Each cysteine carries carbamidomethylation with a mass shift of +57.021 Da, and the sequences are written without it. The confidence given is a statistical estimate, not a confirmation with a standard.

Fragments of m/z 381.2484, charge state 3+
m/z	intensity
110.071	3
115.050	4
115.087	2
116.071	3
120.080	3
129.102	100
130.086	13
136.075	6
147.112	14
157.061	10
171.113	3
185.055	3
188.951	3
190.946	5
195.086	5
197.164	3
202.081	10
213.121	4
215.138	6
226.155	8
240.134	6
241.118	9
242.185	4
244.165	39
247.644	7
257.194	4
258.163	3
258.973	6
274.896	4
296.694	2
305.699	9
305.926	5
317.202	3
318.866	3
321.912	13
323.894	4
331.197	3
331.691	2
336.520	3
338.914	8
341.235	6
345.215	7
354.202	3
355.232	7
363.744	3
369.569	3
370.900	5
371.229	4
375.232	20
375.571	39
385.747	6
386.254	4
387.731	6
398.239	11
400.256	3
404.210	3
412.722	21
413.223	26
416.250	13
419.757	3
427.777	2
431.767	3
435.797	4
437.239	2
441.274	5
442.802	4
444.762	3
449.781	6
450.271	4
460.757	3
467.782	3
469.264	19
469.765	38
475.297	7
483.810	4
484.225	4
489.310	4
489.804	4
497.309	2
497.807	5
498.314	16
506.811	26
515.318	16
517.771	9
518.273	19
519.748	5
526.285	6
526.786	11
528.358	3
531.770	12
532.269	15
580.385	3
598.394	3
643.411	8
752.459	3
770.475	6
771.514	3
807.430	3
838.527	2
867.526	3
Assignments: y1 +K = 147.11, y2 +P = 244.17, y3 +T = 345.22, y4 +A = 416.25, y5 +V = 515.32, y5(2+) = 258.16, y6 +K = 643.41, y7 +K = 771.51, y7(2+) = 386.25, y8(2+) +I = 442.80, b3 +KEI = 371.23, b6(2+) +KKV = 363.74, b8(2+) +AT = 449.78, b9(2+) +P = 498.31, y1-18 = 129.10, y1-17 = 130.09, y2-18 = 226.16, y4-18 = 398.24, y5-18 = 497.31, b2-18 = 240.13, b2-17 = 241.12, b3-17 = 354.20, b5-17(2+) = 305.70, b6-17(2+) = 355.23, b8-17(2+) = 441.27, b9-18(2+) = 489.31, b9-17(2+) = 489.80, prec-17(3+) = 375.57, int KVAT = 400.26
Rank 1: KEIKKVATPK
Conf.: confident
Also possible: none found
Elemental formula: C52H96N14O14
Monoisotopic mass: 1140.7230 Da
Species: Homo sapiens

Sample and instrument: Sample from Homo sapiens. Digestion of the proteins employed trypsin. The fragments were produced by HCD.